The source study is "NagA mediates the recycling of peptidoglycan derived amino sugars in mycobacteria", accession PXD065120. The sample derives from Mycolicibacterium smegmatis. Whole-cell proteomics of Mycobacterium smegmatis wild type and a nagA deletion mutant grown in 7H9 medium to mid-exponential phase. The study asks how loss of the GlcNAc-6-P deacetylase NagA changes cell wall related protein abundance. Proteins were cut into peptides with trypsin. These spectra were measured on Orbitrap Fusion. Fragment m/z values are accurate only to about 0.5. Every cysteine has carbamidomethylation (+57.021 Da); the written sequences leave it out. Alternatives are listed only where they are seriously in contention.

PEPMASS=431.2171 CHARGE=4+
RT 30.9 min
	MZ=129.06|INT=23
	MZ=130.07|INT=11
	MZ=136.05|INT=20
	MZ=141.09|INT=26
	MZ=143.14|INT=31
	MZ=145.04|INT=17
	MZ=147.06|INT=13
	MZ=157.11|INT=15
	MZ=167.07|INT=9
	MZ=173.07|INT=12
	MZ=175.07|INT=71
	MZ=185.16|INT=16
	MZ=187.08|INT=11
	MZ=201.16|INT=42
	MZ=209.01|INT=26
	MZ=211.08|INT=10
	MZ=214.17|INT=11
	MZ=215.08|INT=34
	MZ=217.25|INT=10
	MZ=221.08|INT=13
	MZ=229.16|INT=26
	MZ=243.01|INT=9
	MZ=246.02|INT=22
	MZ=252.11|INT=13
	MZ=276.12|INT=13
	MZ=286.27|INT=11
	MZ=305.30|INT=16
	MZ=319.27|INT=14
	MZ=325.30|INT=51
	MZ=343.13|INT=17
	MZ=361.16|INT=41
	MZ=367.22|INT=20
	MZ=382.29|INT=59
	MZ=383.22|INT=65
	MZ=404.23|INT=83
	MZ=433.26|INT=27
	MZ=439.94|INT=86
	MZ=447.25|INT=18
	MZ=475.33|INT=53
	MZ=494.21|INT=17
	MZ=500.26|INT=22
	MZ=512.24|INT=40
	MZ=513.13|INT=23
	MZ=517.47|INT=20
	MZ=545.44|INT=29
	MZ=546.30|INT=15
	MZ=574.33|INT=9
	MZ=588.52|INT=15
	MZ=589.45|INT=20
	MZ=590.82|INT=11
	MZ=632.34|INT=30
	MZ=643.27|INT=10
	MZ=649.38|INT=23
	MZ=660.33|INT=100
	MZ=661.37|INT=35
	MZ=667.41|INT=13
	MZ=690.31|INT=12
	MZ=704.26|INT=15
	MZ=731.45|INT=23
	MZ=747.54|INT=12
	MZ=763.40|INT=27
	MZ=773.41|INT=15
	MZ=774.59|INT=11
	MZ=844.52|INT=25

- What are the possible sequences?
  #1 RGFALDLADGGHEHAR 0.99

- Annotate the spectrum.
  175.07 y1, 246.02 y2, 383.22 y3, 512.24 y4, 649.38 y5, 325.30 y5(2+), 763.40 y7, 382.29 y7(2+), 439.94 y8(2+), 475.33 y9(2+), 589.45 y11(2+), 214.17 b2, 361.16 b3, 660.33 b6, 773.41 b7, 844.52 b8, 157.11 y1-H2O, 229.16 y2-NH3, 494.21 y4-H2O, 404.23 b12(3+) or a4, 632.34 y5-NH3 or a6, 661.37 b6 13C

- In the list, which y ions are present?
  y1, y2, y3, y4, y5, y7, y8, y9 and y11.

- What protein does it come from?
  Methyltransferase type 11 (MSMEI_4202, I7GD84), residues 87 to 102.